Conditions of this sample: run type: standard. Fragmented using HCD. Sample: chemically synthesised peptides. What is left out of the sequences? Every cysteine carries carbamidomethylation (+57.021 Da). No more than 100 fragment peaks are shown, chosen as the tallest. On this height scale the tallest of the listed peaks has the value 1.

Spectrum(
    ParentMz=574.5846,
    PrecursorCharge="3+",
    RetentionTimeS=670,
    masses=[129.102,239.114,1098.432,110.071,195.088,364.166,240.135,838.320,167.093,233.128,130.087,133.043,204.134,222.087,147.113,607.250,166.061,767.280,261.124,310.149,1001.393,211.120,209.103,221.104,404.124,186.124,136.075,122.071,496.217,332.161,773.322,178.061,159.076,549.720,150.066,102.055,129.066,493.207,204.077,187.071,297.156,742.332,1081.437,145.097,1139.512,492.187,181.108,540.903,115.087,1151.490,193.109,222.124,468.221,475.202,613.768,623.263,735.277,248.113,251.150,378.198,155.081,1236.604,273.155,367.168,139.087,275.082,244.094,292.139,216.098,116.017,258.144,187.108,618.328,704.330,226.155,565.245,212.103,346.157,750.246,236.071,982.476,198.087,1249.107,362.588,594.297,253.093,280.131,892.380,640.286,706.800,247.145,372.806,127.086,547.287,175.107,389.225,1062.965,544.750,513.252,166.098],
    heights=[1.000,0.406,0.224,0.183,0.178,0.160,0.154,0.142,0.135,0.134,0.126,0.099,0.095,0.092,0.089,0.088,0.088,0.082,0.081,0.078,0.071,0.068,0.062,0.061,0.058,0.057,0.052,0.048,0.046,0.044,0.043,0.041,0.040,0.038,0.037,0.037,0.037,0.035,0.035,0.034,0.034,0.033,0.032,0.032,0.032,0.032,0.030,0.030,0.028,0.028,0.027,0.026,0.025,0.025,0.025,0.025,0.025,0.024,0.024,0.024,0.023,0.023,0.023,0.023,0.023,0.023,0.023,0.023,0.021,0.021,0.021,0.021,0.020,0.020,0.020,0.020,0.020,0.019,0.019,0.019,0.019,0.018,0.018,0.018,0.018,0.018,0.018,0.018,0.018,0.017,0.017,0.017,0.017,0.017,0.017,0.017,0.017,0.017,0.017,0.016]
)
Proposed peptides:
- THAGEKPYACNECGK (0.99)
PTMs: only the fixed ones; Formula: C70H108N22O25S2; Precursor mass error: +1.3 ppm; Share of listed intensity explained: 60%; Measured neutral mass: 1720.732 Da; Stretches of unproven order: P7-Y8
Matched peaks: 102.06 immonium E, 110.07 immonium H, 129.10 y1-H2O, 130.09 y1-NH3, 133.04 immonium C(cam), 136.08 immonium Y, 147.11 y1, 186.12 y2-H2O, 187.11 y2-NH3, 204.13 y2, 211.12 a2, 221.10 b2-H2O, 239.11 b2, 292.14 b3-H2O, 310.15 b3, 332.16 int(PYA), 346.16 y3-H2O, 364.17 y3, 367.17 b4, 404.12 int(CNE), 468.22 a5, 475.20 y4-H2O, 492.19 y8-H2O²⁺, 493.21 y4, 496.22 b5, 540.90 y14³⁺, 549.72 y9²⁺, 607.25 y5, 613.77 y10²⁺, 704.33 b7-NH3, 706.80 y12²⁺, 735.28 int(PYACNE), 767.28 y6, 838.32 y7, 1098.43 y9